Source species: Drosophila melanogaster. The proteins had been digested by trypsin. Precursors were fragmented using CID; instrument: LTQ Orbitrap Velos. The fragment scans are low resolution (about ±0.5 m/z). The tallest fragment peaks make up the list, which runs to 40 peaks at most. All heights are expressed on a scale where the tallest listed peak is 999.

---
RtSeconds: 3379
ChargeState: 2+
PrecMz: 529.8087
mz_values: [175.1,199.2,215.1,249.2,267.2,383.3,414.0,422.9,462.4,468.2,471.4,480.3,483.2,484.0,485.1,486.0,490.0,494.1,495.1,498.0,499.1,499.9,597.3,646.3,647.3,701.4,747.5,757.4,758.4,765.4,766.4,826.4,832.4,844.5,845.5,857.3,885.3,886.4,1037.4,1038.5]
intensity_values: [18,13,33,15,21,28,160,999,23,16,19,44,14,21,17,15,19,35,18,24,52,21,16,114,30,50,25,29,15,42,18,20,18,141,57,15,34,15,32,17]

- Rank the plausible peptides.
  VDPTLATTLK
Confidence: firm, 99%
Not ruled out: none close

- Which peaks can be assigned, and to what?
    215.1 b2
  267.2 y5^2+
  414.0 y8-H2O^2+
  422.9 y8^2+
  462.4 y4
  480.3 y9^2+
  646.3 y6
  647.3 y6 isotope
  747.5 y7
  826.4 y8-H2O
  844.5 y8
  845.5 y8 isotope

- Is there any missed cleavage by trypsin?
  Missed sites: 0.